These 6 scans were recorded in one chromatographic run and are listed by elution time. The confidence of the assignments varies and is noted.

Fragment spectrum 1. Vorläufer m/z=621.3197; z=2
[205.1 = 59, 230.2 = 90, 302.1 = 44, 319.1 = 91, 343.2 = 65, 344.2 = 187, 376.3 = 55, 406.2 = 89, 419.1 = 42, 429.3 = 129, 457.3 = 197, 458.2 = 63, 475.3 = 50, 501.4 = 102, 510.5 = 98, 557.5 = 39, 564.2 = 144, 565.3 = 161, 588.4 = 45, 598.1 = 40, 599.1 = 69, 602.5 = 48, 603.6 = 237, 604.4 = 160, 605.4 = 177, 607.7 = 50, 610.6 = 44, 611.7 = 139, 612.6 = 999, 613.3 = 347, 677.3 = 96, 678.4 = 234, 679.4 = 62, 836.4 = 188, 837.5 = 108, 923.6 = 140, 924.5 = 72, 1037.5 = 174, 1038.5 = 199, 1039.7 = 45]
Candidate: (+229.16)-ATYIGTSNW
P(correct): 0.98
Lower-ranked matches: n/a
Mass error: -3.4 ppm
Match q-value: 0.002
Species: Homo sapiens
Residues whose order the peaks leave open: A1-Y3, G5-T6
Labelled peaks:
205.1,y1
302.1,y2-NH3
319.1,y2
406.2,y3
564.2,y5
565.3,b3
612.6,precursor-H2O^2+
677.3,y6
678.4,b4
679.4,b4 iso1
836.4,b6
837.5,b6 iso1
923.6,b7
1037.5,b8

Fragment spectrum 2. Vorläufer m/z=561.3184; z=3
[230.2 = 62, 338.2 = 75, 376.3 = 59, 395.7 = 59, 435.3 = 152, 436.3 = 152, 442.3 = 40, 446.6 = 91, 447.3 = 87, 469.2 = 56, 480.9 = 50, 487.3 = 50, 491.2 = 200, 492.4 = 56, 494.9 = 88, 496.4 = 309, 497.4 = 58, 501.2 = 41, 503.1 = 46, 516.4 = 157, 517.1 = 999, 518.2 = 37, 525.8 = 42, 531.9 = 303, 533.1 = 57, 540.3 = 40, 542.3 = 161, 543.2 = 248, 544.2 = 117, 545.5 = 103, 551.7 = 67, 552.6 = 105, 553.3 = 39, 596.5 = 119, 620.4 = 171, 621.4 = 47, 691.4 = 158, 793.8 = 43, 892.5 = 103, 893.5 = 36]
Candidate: (+229.16)-SLFTDVVAEK(+229.16)D
P(correct): 0.99
Lower-ranked matches: n/a
Mass error: -0.4 ppm
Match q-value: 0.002
Species: Bos taurus
Residues whose order the peaks leave open: S1-F3, T4-V6, K10-D11
Labelled peaks:
395.7,y5^2+
446.6,b6^2+
487.3,b7-H2O^2+
491.2,y2
492.4,y2 iso1
496.4,b7^2+
531.9,b8^2+
553.3,y8^2+
596.5,b9^2+
620.4,y3
621.4,y3 iso1
691.4,y4
892.5,b6
893.5,b6 iso1

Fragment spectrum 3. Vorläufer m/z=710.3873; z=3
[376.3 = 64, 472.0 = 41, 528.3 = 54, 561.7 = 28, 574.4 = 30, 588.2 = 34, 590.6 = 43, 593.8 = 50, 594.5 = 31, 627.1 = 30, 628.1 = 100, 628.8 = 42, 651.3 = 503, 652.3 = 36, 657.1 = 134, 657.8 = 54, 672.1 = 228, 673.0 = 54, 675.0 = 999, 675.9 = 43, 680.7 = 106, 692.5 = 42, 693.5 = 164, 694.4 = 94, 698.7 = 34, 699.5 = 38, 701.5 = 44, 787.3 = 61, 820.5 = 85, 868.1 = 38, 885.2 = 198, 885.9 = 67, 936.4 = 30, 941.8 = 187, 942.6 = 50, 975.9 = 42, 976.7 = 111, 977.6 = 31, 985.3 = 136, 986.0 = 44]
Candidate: (+229.16)-AVDQSVLLMRPEAELSAA
P(correct): 0.99
Lower-ranked matches: n/a
Mass error: -0.0 ppm
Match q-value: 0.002
Species: Bos taurus
Residues whose order the peaks leave open: A1-V6, L7-R10, P11-A13
Labelled peaks:
651.3,y12^2+
672.1,b10^2+
787.3,y8
820.5,b13^2+
885.2,b14^2+
941.8,b15^2+
985.3,b16^2+

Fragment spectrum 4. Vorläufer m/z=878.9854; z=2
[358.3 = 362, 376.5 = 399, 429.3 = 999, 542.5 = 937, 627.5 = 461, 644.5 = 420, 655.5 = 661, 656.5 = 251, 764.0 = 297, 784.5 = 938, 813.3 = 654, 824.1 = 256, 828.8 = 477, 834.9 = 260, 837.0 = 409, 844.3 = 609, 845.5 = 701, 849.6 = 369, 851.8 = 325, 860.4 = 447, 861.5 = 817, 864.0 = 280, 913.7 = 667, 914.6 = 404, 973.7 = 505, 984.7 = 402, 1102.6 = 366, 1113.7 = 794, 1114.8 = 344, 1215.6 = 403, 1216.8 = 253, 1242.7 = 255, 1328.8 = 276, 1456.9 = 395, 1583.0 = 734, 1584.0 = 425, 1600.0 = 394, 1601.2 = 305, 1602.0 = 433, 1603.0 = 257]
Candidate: (+229.16)-AGALLEEAEQLLDR
P(correct): 0.99
Lower-ranked matches: n/a
Mass error: -0.4 ppm
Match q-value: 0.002
Species: Homo sapiens
Residues whose order the peaks leave open: Q10-D13
Labelled peaks:
358.3,b2
429.3,b3
542.5,b4
644.5,y5
655.5,b5
656.5,b5 iso1
784.5,b6
913.7,b7
914.6,b7 iso1
973.7,y8
984.7,b8
1102.6,y9
1113.7,b9
1114.8,b9 iso1
1215.6,y10
1216.8,y10 iso1
1328.8,y11
1456.9,y13
1583.0,b13
1584.0,b13 iso1

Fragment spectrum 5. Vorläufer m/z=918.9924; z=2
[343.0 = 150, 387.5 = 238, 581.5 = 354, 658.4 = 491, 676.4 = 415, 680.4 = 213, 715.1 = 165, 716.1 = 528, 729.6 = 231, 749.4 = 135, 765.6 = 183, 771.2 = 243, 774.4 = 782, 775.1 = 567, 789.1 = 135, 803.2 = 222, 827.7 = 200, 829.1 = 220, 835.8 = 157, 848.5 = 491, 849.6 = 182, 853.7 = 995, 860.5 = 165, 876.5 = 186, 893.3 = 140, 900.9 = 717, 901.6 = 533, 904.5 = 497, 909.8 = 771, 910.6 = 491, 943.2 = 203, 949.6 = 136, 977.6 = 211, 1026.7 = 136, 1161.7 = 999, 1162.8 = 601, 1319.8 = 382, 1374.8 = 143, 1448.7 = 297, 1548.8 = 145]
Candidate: (+229.16)-SADFVVEAIGTEVGTL
P(correct): 0.90
Lower-ranked matches: n/a
Mass error: -0.9 ppm
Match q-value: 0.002
Species: Homo sapiens
Residues whose order the peaks leave open: S1-V5, A8-I9, G10-T11, V13-L16
Labelled peaks:
658.4,y7-H2O
676.4,y7
749.4,b5
848.5,b6
849.6,b6 iso1
860.5,y9
909.8,precursor-H2O^2+
949.6,a7
977.6,b7
1161.7,b9
1162.8,b9 iso1
1319.8,b11
1448.7,b12

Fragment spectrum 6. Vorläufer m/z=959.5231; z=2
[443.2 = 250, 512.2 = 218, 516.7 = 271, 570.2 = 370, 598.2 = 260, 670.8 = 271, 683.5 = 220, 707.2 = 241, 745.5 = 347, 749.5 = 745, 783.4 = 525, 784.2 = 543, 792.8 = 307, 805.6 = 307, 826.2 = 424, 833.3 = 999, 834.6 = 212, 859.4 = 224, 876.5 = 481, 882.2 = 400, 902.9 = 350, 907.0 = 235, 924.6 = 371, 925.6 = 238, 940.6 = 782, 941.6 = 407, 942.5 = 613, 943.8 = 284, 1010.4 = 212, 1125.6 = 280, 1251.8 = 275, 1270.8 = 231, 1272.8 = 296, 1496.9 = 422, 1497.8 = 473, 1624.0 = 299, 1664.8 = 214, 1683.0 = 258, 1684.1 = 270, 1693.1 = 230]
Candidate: (+229.16)-IITILEEEVQVSVC(+57.02)G
P(correct): 0.45
Lower-ranked matches: n/a
Labelled peaks:
670.8,b4
783.4,b5
859.4,y8-H2O
1251.8,b9-H2O
1496.9,b11
1497.8,b11 iso1
1664.8,b13-H2O
1683.0,b13
1684.1,b13 iso1

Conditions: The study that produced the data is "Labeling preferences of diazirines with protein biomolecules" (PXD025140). Taxon: Homo sapiens. The protease used was trypsin. The peptide ions were fragmented by CID; the mass spectrometer was Orbitrap Fusion. Fragment tolerance: 0.5 m/z.